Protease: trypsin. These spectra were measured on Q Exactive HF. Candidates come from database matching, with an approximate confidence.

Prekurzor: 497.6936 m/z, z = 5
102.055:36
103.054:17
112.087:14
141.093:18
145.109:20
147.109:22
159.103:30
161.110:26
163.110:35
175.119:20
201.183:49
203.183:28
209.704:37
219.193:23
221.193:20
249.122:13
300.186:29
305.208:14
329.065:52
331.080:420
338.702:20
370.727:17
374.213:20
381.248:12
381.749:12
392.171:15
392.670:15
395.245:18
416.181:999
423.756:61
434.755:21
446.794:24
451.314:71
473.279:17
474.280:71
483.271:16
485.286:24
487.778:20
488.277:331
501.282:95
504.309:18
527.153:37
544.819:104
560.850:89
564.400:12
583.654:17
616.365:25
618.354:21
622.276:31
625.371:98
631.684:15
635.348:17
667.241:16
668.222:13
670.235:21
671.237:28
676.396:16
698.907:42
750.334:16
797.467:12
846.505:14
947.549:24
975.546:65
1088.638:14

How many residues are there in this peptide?
Residues: 16.

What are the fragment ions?
102.055: immonium E | 112.087: immonium R-NH3 | 305.208: cleaved tag | 338.702: b3²⁺ | 395.245: b4²⁺ | 423.756: b5²⁺ | 446.794: y5²⁺ | 451.314: y1 | 488.277: b6²⁺ | 504.309: y6²⁺ | 544.819: b7²⁺ | 560.850: y7²⁺ | 564.400: y2 | 583.654: b12³⁺ | 616.365: y8-H2O²⁺ | 618.354: b8²⁺ | 625.371: y8²⁺ | 676.396: b3 | 698.907: y9²⁺ | 846.505: b5 | 947.549: a6 | 975.546: b6 | 1088.638: b7

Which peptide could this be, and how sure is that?
(+304.21)-RSQLGEIFELDRATLK(+304.21)
P(correct): 99%

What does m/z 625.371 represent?
The annotation at m/z 625.371 is y8²⁺, which stands for the last 8 residues (ELDRATLK), charge 2+.

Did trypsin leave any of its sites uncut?
2; cleavage was missed after R1 and R12.

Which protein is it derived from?
Photosystem II CP47 reaction center protein (psbB, P24065), residues 423 to 438; number of other genes with the same peptide: 8.

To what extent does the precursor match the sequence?
Calc. m/z 497.6937, error -0.2 ppm.